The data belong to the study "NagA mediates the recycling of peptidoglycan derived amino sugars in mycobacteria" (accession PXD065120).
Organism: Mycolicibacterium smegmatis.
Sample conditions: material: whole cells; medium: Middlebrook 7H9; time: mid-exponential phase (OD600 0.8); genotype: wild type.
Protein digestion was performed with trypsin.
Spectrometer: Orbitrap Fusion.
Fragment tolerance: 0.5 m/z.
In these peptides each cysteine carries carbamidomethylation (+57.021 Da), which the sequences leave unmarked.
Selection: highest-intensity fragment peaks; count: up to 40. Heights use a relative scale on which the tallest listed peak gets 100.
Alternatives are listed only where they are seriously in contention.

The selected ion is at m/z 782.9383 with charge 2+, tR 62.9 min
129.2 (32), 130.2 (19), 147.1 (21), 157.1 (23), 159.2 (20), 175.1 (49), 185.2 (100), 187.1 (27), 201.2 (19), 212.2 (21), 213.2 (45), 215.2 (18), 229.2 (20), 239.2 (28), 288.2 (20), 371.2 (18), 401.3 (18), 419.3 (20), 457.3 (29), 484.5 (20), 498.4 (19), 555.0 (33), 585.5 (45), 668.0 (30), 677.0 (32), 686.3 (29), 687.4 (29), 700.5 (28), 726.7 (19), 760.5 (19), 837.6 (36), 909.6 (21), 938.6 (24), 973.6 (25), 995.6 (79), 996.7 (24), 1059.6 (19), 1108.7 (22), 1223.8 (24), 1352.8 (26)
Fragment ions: 175.1 y1 +R | 288.2 y2 +L | 401.3 y3 +I | 585.5 y5 +AL | 700.5 y6 +D | 837.6 y7 +H | 419.3 y7(2+) | 938.6 y8 +T | 995.6 y9 +G | 498.4 y9(2+) | 1108.7 y10 +L | 555.0 y10(2+) | 1223.8 y11 +D | 1352.8 y12 +E | 677.0 y12(2+) | 726.7 y13(2+) +V | 213.2 b2 +LV | 457.3 b4 +ED | 157.1 y1-H2O | 668.0 y12-H2O(2+) | 185.2 a2 | 996.7 y9 iso1
Matches:
1) LVEDLGTHDALILR, 99%
Molecular formula: C69H117N19O22 | Monoisotopic mass: 1563.8621 Da | Error: -0.0 ppm | Intensity explained: 65% | Backbone bonds with an ion: 12 of 13 | Source protein: Class II aldolase/adducin (MSMEI_6680, I7GG84) | Protein positions: 155-168 | Neutral mass: 1563.862 Da | Residues the ladder does not order: A10-L11